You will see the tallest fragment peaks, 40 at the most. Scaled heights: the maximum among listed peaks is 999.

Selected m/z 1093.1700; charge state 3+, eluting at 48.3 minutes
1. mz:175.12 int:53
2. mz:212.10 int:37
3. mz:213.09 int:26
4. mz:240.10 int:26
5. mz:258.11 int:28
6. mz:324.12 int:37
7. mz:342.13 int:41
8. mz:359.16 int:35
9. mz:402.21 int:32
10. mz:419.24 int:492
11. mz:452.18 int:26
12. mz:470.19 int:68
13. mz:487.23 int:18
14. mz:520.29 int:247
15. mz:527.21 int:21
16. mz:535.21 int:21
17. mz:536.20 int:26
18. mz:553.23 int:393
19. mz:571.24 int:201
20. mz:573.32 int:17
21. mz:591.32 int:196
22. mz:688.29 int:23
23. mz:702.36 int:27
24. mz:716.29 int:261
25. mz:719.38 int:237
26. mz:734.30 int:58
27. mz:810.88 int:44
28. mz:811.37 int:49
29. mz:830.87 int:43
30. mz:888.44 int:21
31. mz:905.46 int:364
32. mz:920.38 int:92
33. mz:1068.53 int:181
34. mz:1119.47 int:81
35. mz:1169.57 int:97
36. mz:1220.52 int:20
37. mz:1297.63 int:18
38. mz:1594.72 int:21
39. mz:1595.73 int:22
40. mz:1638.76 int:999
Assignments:
ion	m/z
y13-H2O	1638.76
y3	419.24
y7	905.46
y4	520.29
y6	719.38
y5	591.32
y8	1068.53
y9	1169.57
y1	175.12
b13++	811.37
internal TEQ	359.16
y3-NH3	402.21
internal EQ	258.11
y6-NH3	702.36
internal EQ-H2O	240.10
y7-NH3	888.44
internal WQAT	487.23
y10	1297.63
y5-H2O	573.32
Best candidate: YQDSSSFYVVMWKQ[Deamidated]TEQTYWQATPFR
Confidence in the match: very low, 30%
Other candidates: YQDSSSFYVVMWKQTEQTYWQATPFR at M+1 - very low, 30%; YQ[Deamidated]DSSSFYVVMWKQTEQTYWQATPFR - very low, 25%

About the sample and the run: Sample: Homo sapiens. Fragmentation mode: HCD.